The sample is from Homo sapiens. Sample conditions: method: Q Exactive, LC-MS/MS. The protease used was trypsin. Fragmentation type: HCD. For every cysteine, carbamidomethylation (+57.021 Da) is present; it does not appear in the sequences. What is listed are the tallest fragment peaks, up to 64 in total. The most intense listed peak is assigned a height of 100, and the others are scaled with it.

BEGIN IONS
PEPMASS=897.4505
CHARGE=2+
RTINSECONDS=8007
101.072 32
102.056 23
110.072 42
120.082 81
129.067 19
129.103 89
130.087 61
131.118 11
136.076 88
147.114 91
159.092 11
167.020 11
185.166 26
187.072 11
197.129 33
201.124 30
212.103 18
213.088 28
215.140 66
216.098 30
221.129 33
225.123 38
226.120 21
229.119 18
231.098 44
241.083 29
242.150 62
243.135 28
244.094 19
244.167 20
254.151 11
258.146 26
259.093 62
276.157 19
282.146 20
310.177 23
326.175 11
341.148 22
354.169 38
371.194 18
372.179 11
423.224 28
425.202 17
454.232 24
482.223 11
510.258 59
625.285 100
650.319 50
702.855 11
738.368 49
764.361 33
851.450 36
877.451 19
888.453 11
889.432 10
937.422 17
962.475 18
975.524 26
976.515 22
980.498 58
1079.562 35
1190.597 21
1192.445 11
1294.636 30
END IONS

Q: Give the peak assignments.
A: 625.285 (y5), 147.114 (y1), 129.103 (y1-H2O), 120.082 (immonium F), 215.140 (internal EL-CO), 242.150 (internal LQ), 259.093 (b2), 130.087 (y1-NH3), 510.258 (y4), 980.498 (y8), 738.368 (y6), 231.098 (a2), 225.123 (internal EL-H2O), 354.169 (b3-H2O), 851.450 (y7), 1079.562 (y9), 101.072 (immonium Q), 216.098 (internal QS), 201.124 (internal VE-CO), 1294.636 (y11), 241.083 (b2-H2O), 243.135 (internal EL), 423.224 (y3), 258.146 (y2-H2O), 102.056 (a1), 1190.597 (y10-NH3), 276.157 (y2), 962.475 (y8-H2O), 229.119 (internal VE), 371.194 (internal ELQ), 482.223 (b4-H2O), 372.179 (b3), 888.453 (precursor-H2O++), 702.855 (y12-H2O++)

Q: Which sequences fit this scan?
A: EELQSQVELLN(deam)SFEK
Conf.: almost certain, 99%

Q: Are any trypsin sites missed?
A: Zero missed sites.

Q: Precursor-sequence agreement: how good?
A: Calculation gives m/z 897.4438, hence an error of +7.5 ppm.